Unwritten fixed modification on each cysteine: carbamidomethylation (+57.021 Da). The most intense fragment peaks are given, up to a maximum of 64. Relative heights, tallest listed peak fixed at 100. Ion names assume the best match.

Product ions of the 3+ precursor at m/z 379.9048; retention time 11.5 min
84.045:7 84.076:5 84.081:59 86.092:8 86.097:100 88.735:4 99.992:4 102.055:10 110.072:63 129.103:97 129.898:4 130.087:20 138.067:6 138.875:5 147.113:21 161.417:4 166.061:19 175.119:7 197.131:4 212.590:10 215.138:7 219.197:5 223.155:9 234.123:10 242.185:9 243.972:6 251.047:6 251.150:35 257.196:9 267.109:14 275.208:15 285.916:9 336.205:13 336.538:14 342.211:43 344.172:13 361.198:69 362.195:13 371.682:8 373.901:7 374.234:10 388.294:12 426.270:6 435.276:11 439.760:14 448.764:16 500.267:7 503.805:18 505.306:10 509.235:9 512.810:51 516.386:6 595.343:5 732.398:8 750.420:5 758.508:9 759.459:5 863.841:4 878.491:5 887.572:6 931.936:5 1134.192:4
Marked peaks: 84.045 [immonium E-18] | 84.081 [immonium K-17] | 86.097 [immonium L/I] | 102.055 [immonium E] | 110.072 [immonium H] | 129.103 [y1-18] | 130.087 [y1-17] | 147.113 [y1] | 223.155 [a2] | 242.185 [internal KI] | 251.150 [b2] | 257.196 [y2-18] | 267.109 [internal HE] | 275.208 [y2] | 342.211 [y8(3+)] | 373.901 [parent-18(3+)] | 374.234 [parent-18(3+) iso1] | 388.294 [y3] | 435.276 [y7-18(2+)] | 503.805 [y8-18(2+)] | 509.235 [internal HELE] | 512.810 [y8(2+)] | 516.386 [y4] | 732.398 [b6-18] | 750.420 [b6] | 758.508 [y6]
Ranked matches:
#1 IHELEKIKK (0.99)
Elemental formula: C52H92N14O14; Calculated mass: 1136.6917 Da; Precursor mass error: +0.7 ppm; Share of listed intensity explained: 66%; Bonds covered: 7 of 8; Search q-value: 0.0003; Precursor neutral mass: 1136.693 Da

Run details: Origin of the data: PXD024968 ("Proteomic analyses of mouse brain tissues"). Sample: Mus musculus. Protease: trypsin. Measured on Q Exactive HF (HCD).